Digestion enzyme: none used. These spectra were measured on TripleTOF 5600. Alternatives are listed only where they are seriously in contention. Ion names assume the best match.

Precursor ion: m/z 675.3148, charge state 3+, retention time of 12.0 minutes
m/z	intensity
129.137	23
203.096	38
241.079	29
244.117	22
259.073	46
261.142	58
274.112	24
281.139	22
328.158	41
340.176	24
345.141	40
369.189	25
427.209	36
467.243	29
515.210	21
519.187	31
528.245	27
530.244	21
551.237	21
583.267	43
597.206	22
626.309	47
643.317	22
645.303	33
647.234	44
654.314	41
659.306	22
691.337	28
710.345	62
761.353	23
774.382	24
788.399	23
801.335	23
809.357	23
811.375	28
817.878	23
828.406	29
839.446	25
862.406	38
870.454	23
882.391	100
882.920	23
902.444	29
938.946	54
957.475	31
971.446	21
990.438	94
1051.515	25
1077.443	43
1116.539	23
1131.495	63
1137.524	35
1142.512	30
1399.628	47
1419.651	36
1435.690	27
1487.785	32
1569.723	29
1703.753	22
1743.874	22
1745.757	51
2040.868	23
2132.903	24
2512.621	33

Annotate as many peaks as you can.
y2 +LE 261.142 | b5 519.187 | b6 +Q 647.234 | b8 +KS 862.406 | b9 +Q 990.438 | b10 +S 1077.443 | b13 +TQI 1419.651 | b13++ 710.345 | b15++ +SQ 817.878 | b16++ +E 882.391 | b17++ +L 938.946 | y7-H2O 828.406 | y13-H2O 1487.785 | b10-H2O++ 530.244 | b15-NH3++ 809.357 | b16-H2O 1745.757 | int SQE 345.141

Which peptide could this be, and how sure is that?
GDQM(ox)AQKSQSTQISQELE
Confidence: 0.99
Could also be: -

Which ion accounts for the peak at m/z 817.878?
The ion b15++ accounts for m/z 817.878: the first 15 residues (GDQMAQKSQSTQISQ), charge 2+.

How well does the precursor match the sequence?
The theoretical value, m/z 675.3127, yields a relative error of +3.0 ppm.